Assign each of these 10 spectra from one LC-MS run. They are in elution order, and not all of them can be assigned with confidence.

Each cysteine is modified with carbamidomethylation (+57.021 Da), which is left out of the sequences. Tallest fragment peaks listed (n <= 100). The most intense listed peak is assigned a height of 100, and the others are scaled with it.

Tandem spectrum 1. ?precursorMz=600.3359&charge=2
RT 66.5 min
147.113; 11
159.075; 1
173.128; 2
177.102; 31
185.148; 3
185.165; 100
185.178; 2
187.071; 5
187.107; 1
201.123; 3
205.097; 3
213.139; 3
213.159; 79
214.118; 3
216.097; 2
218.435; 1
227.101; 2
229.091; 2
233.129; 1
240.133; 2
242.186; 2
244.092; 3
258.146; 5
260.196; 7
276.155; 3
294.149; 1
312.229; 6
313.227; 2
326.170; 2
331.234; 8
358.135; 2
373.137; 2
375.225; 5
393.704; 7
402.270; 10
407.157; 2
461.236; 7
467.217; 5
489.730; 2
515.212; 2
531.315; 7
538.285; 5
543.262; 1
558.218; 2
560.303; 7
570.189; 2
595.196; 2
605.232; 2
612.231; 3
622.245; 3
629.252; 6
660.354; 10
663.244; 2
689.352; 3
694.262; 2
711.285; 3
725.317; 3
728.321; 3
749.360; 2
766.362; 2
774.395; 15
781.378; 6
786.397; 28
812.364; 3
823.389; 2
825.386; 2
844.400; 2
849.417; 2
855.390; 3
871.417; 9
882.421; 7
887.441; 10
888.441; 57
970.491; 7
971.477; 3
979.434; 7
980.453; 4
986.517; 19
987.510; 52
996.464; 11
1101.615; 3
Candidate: VLVNNEEAALK
Certainty: 99%
Alternatives: -
Matched intensity: 61%; Taxon: Bdellovibrio bacteriovorus
Fragment annotation: 147.113 y1 | 185.165 a2 | 213.159 b2 | 214.118 int VN | 216.097 int NE-CO | 229.091 int NN | 242.186 y2-H2O | 244.092 int NE | 260.196 y2 | 312.229 b3 | 331.234 y3 | 358.135 int NNE | 373.137 int NEE | 402.270 y4 | 531.315 y5 | 660.354 y6 | 774.395 y7 | 781.378 b7-NH3 | 871.417 y8-NH3 | 888.441 y8 | 970.491 y9-NH3 | 987.510 y9
Probable second peptide in the scan: GFNTDQYVEK, 2+, precursor 600.78. Ions: 205.097 b2 | 276.155 y2 | 375.225 y3 | 538.285 y4 | 882.421 y7 | 996.464 y8

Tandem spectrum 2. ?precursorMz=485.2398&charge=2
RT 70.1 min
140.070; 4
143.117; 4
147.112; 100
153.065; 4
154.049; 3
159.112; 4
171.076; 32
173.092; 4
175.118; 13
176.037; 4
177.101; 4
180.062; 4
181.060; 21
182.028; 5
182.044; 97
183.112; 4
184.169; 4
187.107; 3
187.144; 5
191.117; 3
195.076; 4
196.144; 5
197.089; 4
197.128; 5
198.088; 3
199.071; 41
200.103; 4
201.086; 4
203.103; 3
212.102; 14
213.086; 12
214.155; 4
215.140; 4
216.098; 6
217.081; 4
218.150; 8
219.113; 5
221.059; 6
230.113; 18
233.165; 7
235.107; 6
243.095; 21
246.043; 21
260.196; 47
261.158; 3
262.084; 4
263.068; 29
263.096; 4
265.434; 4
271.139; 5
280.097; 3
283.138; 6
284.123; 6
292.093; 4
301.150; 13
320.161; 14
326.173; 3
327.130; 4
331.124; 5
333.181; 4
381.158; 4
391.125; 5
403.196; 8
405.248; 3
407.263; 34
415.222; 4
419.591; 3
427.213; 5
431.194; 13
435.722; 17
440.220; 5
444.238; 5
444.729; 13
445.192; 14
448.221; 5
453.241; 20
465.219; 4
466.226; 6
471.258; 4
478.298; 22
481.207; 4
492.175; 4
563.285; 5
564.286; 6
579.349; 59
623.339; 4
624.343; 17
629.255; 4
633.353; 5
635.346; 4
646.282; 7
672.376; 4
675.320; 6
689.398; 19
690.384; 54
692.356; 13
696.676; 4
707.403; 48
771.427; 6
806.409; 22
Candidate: DM[+15.9949]QTAFLK
Certainty: 99%
Alternatives: -
Matched intensity: 44%; Taxon: Bdellovibrio bacteriovorus
Fragment annotation: 147.112 y1 | 199.071 b2-CH4SO | 260.196 y2 | 263.068 b2 | 283.138 int QTA-H2O | 301.150 int QTA | 320.161 int TAF | 327.130 b3-CH4SO | 391.125 b3 | 407.263 y3 | 453.241 precursor-CH4SO++ | 478.298 y4 | 492.175 b4 | 579.349 y5 | 646.282 b6-CH4SO | 689.398 y6-H2O | 690.384 y6-NH3 | 707.403 y6

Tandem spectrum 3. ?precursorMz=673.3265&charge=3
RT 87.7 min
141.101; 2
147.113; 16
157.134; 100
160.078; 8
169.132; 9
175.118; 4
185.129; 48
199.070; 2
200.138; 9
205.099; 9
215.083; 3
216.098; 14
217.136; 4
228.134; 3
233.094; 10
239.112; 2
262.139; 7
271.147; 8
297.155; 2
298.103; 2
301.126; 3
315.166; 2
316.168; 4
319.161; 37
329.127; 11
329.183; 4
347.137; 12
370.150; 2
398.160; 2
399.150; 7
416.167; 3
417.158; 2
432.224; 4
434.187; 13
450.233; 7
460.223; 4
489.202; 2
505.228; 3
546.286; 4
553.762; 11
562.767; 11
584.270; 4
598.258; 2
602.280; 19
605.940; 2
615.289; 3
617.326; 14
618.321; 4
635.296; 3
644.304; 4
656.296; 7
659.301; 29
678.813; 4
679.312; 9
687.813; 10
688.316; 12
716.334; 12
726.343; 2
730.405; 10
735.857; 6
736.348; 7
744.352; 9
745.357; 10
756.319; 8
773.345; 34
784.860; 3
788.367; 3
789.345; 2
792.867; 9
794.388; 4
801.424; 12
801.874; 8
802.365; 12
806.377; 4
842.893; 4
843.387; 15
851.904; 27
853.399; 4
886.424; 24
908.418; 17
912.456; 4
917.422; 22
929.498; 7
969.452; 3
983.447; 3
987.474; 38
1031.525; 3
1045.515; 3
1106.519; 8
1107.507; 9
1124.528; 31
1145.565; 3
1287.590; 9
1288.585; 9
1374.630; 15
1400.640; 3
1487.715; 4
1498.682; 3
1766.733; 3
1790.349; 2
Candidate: ALMTNLSYHTLNGPADGDK
Certainty: 99%
Alternatives: -
Matched intensity: 76%; Taxon: Bdellovibrio bacteriovorus
Fragment annotation: 147.113 y1 | 157.134 a2 | 185.129 b2 | 200.138 int NL-CO | 205.099 int MT-CO | 215.083 int MT-H2O | 216.098 int TN | 228.134 int NL | 233.094 int MT | 239.112 int HT | 262.139 y2 | 297.155 int NLS-H2O | 315.166 int NLS | 316.168 b3 | 319.161 y3 | 329.127 int MTN-H2O | 329.183 int TNL | 347.137 int MTN | 417.158 y4-NH3 | 434.187 y4 | 460.223 int LMTN | 505.228 y5 | 553.762 y11-H2O++ | 562.767 y11++ | 584.270 y6-H2O | 602.280 y6 | 635.296 y12-H2O++ | 644.304 y12++ | 659.301 y7 | 678.813 y13-H2O++ | 679.312 y13-NH3++ | 687.813 y13++ | 688.316 y13++ iso1 | 735.857 y14-NH3++ | 744.352 y14++ | 756.319 y8-NH3 | 773.345 y8 | 792.867 y15-NH3++ | 842.893 y16-H2O++ | 843.387 y16-NH3++ | 851.904 y16++ | 886.424 y9 | 908.418 y17-H2O++ | 917.422 y17++ | 969.452 y10-H2O | 987.474 y10 | 1106.519 y11-H2O | 1107.507 y11-NH3 | 1124.528 y11 | 1287.590 y12 | 1288.585 y12 iso1 | 1374.630 y13 | 1487.715 y14

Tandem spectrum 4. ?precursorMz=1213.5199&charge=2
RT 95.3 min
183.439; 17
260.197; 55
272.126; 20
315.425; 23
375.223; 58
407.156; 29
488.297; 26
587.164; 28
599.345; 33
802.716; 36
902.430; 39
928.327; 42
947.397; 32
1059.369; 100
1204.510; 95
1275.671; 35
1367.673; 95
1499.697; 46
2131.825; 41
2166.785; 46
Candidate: ESSADDEGHMGTSEVYDQIDLK
Certainty: 60%
Alternatives: anything else (confidence 40%)
Fragment annotation: 260.197 y2 | 375.223 y3 | 407.156 int YDQ | 599.345 y5-NH3 | 928.327 b9 | 1059.369 b10 | 1204.510 precursor-H2O++ | 1367.673 y12

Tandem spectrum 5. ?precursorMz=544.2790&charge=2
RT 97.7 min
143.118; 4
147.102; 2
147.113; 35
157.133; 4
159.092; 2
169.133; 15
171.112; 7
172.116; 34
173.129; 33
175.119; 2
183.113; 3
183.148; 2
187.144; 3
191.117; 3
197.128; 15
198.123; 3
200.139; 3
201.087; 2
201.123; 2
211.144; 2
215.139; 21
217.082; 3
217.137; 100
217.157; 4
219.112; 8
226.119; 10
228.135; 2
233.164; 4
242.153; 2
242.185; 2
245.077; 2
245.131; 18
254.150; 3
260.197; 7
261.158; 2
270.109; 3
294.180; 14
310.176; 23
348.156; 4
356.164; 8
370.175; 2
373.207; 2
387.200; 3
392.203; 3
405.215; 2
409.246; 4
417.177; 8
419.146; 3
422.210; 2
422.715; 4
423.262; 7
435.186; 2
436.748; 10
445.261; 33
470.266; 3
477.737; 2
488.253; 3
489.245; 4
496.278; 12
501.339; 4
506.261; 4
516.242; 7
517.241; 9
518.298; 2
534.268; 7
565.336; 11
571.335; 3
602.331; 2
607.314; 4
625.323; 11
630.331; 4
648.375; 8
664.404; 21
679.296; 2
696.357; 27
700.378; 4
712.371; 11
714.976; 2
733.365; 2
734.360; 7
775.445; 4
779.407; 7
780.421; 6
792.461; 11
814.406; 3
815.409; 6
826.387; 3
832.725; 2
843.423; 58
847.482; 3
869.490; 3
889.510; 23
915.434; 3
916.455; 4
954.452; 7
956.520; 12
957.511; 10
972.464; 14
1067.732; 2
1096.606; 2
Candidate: MLFAESVYK
Certainty: 99%
Alternatives: -
Matched intensity: 37%; Taxon: Bdellovibrio bacteriovorus
Fragment annotation: 147.113 y1 | 217.137 a2 | 245.131 b2 | 310.176 y2 | 348.156 int FAE | 392.203 b3 | 409.246 y3 | 422.210 y7++ | 435.186 int FAES | 496.278 y4 | 607.314 y5-H2O | 625.323 y5 | 696.357 y6 | 826.387 y7-NH3 | 843.423 y7 | 956.520 y8

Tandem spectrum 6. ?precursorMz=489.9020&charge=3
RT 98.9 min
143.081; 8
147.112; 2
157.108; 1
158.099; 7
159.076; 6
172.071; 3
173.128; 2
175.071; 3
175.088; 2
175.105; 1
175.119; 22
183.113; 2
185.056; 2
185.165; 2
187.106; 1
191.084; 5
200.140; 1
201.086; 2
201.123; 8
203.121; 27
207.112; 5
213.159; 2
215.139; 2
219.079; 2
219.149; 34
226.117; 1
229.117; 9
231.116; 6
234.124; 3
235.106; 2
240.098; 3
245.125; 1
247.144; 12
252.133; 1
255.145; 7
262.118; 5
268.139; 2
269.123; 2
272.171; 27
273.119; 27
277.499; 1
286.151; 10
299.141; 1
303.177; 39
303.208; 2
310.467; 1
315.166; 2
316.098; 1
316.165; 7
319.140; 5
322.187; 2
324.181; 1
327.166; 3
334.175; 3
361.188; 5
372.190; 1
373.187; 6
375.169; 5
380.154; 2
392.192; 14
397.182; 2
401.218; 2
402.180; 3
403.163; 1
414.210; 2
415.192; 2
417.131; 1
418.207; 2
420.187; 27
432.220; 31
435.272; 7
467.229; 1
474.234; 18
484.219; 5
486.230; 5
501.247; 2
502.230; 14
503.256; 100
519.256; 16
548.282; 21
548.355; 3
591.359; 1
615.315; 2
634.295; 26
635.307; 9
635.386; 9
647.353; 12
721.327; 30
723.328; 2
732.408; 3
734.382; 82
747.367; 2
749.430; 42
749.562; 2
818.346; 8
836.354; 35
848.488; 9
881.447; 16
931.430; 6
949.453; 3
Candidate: TGNFVIDSMAEQR
Certainty: 99%
Alternatives: -
Matched intensity: 52%; Taxon: Bdellovibrio bacteriovorus
Fragment annotation: 157.108 y1-H2O | 159.076 b2 | 172.071 int GN | 175.119 y1 | 185.165 int VI-CO | 191.084 int SM-CO | 201.086 int AE | 201.123 int ID-CO | 213.159 int VI | 219.079 int SM | 229.117 int ID | 234.124 int NF-CO | 245.125 a3 | 252.133 y4++ | 262.118 int NF | 273.119 b3 | 286.151 y2-NH3 | 303.177 y2 | 319.140 int GNF | 361.188 int NFV | 392.192 a4 | 402.180 b4-H2O | 403.163 b4-NH3 | 414.210 y3-H2O | 415.192 y3-NH3 | 418.207 int GNFV | 420.187 b4 | 432.220 y3 | 486.230 y4-NH3 | 501.247 b5-H2O | 502.230 b5-NH3 | 503.256 y4 | 519.256 b5 | 615.315 b6-NH3 | 634.295 y5 | 721.327 y6 | 747.367 b7 | 818.346 y7-H2O | 836.354 y7 | 931.430 y8-H2O
Probable second peptide in the scan: VFSVFEPR, 2+, precursor 490.76. Ions: 247.144 b2 | 272.171 y2 | 334.175 b3 | 548.282 y4 | 647.353 y5 | 734.382 y6 | 881.447 y7

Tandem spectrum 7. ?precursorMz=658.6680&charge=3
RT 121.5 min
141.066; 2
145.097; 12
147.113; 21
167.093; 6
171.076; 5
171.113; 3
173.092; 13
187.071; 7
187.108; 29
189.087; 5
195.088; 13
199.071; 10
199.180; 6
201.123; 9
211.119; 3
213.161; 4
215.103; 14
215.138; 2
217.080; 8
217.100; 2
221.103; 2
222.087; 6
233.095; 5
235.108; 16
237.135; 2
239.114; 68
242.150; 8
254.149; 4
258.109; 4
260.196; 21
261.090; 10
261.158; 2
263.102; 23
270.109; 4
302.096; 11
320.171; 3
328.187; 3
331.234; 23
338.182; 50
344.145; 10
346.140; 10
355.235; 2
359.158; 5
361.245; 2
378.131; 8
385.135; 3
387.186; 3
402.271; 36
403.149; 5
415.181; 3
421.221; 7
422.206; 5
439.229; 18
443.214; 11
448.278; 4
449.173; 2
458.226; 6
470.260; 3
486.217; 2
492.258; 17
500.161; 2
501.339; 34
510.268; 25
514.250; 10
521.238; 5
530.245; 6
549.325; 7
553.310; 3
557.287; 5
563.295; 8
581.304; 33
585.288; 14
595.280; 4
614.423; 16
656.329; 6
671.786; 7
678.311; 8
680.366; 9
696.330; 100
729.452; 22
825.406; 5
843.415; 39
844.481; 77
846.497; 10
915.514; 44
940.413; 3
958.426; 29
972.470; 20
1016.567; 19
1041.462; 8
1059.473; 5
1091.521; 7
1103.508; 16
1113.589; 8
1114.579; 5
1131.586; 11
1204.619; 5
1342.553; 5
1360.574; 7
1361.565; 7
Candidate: THVTAADFDTADDIVAALK
Certainty: 99%
Alternatives: -
Matched intensity: 75%; Taxon: Bdellovibrio bacteriovorus
Fragment annotation: 145.097 int TA-CO | 147.113 y1 | 171.113 int VA | 173.092 int TA | 187.071 int AD | 189.087 int DT-CO | 199.071 int DT-H2O | 201.123 int VT | 211.119 a2 | 213.161 int IV | 217.080 int DT | 221.103 b2-H2O | 235.108 int DF-CO | 237.135 int HV | 239.114 b2 | 242.150 int VAA | 258.109 int AAD | 260.196 y2 | 263.102 int DF | 302.096 int ADD | 320.171 b3-H2O | 328.187 int DIV | 331.234 y3 | 338.182 b3 | 344.145 int DDI | 355.235 int IVAA | 359.158 int TAAD | 378.131 int DFD | 402.271 y4 | 403.149 int DTAD | 415.181 int ADDI | 421.221 b4-H2O | 422.206 b8++ | 439.229 b4 | 443.214 int DDIV | 492.258 b5-H2O | 501.339 y5 | 510.268 b5 | 521.238 b10-H2O++ | 530.245 b10++ | 553.310 a6 | 557.287 y11-H2O++ | 563.295 b6-H2O | 581.304 b6 | 614.423 y6 | 671.786 b13-H2O++ | 696.330 b7 | 729.452 y7 | 844.481 y8 | 915.514 y9 | 940.413 b9-H2O | 958.426 b9 | 1016.567 y10 | 1041.462 b10-H2O | 1059.473 b10 | 1113.589 y11-H2O | 1131.586 y11 | 1342.553 b13-H2O | 1360.574 b13 | 1361.565 b13 iso1

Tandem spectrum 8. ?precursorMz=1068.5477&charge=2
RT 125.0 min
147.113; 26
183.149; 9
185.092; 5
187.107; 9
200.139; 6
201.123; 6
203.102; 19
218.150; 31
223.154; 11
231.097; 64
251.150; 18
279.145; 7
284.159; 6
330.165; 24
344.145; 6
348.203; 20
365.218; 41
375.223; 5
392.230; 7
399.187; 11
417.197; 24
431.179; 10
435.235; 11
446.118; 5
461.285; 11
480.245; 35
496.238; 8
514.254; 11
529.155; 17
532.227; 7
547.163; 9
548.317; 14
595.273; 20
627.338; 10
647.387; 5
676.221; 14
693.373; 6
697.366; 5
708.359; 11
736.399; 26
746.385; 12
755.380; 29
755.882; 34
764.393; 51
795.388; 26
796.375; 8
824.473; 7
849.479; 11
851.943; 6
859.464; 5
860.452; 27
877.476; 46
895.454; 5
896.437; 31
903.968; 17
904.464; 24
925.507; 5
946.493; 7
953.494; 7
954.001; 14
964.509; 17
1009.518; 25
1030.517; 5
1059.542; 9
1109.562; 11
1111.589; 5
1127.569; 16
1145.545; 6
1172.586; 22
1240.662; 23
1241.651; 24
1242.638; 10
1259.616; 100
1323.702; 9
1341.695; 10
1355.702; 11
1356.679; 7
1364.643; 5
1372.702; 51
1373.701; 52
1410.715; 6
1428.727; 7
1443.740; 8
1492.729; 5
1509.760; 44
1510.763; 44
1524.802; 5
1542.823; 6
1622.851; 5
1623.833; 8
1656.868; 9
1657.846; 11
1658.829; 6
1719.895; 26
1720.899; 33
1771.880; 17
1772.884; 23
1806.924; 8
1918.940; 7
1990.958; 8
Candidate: TEVSPIHISYLTSLDDFAK
Certainty: 99%
Alternatives: -
Matched intensity: 86%; Taxon: Bdellovibrio bacteriovorus
Fragment annotation: 147.113 y1 | 185.092 int SP | 187.107 int VS | 200.139 y2-H2O | 201.123 y2-NH3 | 203.102 a2 | 218.150 y2 | 223.154 int IH-CO | 231.097 b2 | 251.150 int IH | 284.159 int VSP | 330.165 b3 | 344.145 int LDD | 348.203 int PIH | 365.218 y3 | 399.187 b4-H2O | 417.197 b4 | 431.179 int SLDD | 435.235 int SPIH | 461.285 int PIHI | 480.245 y4 | 496.238 b5-H2O | 514.254 b5 | 548.317 int PIHIS | 595.273 y5 | 627.338 b6 | 708.359 y6 | 736.399 a7 | 746.385 b7-H2O | 755.380 y13++ | 755.882 y13++ iso1 | 764.393 b7 | 795.388 y7 | 849.479 a8 | 851.943 y15-NH3++ | 859.464 b8-H2O | 860.452 y15++ | 877.476 b8 | 895.454 y16-NH3++ | 896.437 y8 | 903.968 y16++ | 904.464 y16++ iso1 | 946.493 b9-H2O | 953.494 y17++ | 954.001 y17++ iso1 | 964.509 b9 | 1009.518 y9 | 1059.542 precursor-H2O++ | 1109.562 b10-H2O | 1127.569 b10 | 1172.586 y10 | 1240.662 b11 | 1259.616 y11 | 1323.702 b12-H2O | 1341.695 b12 | 1372.702 y12 | 1373.701 y12 iso1 | 1410.715 b13-H2O | 1428.727 b13 | 1492.729 y13-NH3 | 1509.760 y13 | 1510.763 y13 iso1 | 1622.851 y14 | 1656.868 b15 | 1719.895 y15 | 1720.899 y15 iso1 | 1771.880 b16 | 1772.884 b16 iso1 | 1806.924 y16 | 1918.940 b17

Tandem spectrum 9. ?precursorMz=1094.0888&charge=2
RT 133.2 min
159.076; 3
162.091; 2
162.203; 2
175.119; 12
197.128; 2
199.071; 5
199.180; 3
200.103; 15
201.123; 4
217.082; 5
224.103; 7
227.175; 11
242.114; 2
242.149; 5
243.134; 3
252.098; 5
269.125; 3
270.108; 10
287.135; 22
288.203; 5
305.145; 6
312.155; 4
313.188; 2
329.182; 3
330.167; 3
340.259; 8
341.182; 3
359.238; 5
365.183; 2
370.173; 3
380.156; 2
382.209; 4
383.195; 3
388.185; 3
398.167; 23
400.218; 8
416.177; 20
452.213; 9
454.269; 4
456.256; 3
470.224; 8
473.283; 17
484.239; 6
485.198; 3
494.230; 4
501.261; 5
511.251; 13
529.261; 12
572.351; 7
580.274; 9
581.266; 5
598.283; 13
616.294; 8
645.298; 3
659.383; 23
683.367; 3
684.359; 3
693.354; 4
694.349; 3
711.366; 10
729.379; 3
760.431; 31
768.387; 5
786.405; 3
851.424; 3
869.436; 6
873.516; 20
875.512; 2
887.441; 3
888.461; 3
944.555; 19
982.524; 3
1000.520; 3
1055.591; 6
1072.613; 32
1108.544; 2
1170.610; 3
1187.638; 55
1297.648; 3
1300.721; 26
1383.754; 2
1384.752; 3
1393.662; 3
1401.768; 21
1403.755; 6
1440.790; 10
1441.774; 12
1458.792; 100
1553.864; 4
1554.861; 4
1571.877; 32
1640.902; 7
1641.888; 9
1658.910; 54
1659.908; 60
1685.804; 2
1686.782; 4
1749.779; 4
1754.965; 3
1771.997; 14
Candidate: ESAQLSLGTIDQALTSVNAIR
Certainty: 99%
Alternatives: -
Matched intensity: 83%; Taxon: Bdellovibrio bacteriovorus
Fragment annotation: 159.076 int SA | 175.119 y1 | 199.071 b2-H2O | 200.103 int AQ | 201.123 int LS | 217.082 b2 | 242.149 int QL | 269.125 int SAQ-H2O | 270.108 b3-H2O | 287.135 int SAQ | 288.203 y2 | 312.155 int TID-H2O | 313.188 int AQL | 329.182 int QLS | 330.167 int TID | 359.238 y3 | 388.185 a4 | 398.167 b4-H2O | 400.218 int SAQL | 416.177 b4 | 456.256 y4-NH3 | 473.283 y4 | 511.251 b5-H2O | 529.261 b5 | 572.351 y5 | 598.283 b6-H2O | 616.294 b6 | 659.383 y6 | 711.366 b7-H2O | 729.379 b7 | 760.431 y7 | 768.387 b8-H2O | 786.405 b8 | 869.436 b9-H2O | 873.516 y8 | 887.441 b9 | 944.555 y9 | 982.524 b10-H2O | 1055.591 y10-NH3 | 1072.613 y10 | 1170.610 y11-NH3 | 1187.638 y11 | 1300.721 y12 | 1383.754 y13-H2O | 1384.752 y13-NH3 | 1401.768 y13 | 1440.790 y14-H2O | 1441.774 y14-NH3 | 1458.792 y14 | 1553.864 y15-H2O | 1554.861 y15-NH3 | 1571.877 y15 | 1640.902 y16-H2O | 1641.888 y16-NH3 | 1658.910 y16 | 1659.908 y16 iso1 | 1754.965 y17-NH3 | 1771.997 y17

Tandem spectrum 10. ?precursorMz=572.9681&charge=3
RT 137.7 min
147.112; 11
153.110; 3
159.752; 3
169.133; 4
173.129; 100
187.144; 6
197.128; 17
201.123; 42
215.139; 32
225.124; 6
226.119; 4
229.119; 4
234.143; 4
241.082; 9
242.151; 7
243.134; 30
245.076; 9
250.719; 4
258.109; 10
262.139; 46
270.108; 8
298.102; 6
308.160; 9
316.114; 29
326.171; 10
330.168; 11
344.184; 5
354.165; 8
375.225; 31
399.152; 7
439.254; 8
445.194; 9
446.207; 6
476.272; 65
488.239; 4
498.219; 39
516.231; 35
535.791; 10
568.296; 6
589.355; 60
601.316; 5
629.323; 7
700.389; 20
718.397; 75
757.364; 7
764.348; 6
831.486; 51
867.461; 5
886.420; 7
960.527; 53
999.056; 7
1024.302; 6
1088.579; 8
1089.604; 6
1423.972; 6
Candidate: TVEDALQELELTLDK
Certainty: 99%
Alternatives: -
Matched intensity: 88%; Taxon: Bdellovibrio bacteriovorus
Fragment annotation: 147.112 y1 | 173.129 a2 | 187.144 int LT-CO | 197.128 int LT-H2O | 201.123 b2 | 215.139 int LT | 225.124 int EL-H2O | 229.119 int VE | 242.151 int LQ | 243.134 int EL | 245.076 int ED | 258.109 int QE | 262.139 y2 | 298.102 int EDA-H2O | 316.114 int EDA | 326.171 int ELT-H2O | 330.168 b3 | 344.184 int ELT | 375.225 y3 | 445.194 b4 | 476.272 y4 | 488.239 a5 | 498.219 b5-H2O | 516.231 b5 | 535.791 y9-H2O++ | 589.355 y5 | 601.316 a6 | 629.323 b6 | 700.389 y6-H2O | 718.397 y6 | 757.364 b7 | 831.486 y7 | 886.420 b8 | 960.527 y8 | 1088.579 y9

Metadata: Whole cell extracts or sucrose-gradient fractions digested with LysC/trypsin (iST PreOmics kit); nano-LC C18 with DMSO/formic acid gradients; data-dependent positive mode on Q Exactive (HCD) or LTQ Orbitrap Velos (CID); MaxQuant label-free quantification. The sample: organism: Bdellovibrio bacteriovorus; material: cells; extract: whole cell extract; method: Q Exactive, HCD, 120 min gradient. Digestion of the proteins employed trypsin. MS/MS fragmentation: HCD.